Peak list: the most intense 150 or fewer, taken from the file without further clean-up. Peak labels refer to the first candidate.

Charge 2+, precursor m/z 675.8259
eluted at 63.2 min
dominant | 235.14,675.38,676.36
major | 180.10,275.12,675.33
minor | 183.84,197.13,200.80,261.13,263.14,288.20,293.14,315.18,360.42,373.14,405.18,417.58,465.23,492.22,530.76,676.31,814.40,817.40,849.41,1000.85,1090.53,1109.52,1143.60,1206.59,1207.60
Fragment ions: 197.13 (b2-CH4SO), 261.13 (b2), 275.12 (y2-H2O), 293.14 (y2), 1090.53 (y9)
First choice: LM[+15.9949]NEQDVVIHH
P(correct): 0.60
Alternatives: none of these, 0.40
Precursor neutral mass: 1349.637 Da

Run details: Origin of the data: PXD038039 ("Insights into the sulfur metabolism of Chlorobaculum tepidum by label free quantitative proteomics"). In terms of species, the sample is from Chlorobaculum tepidum TLS. Protein digestion was performed with trypsin. Note that fragmentation was by HCD.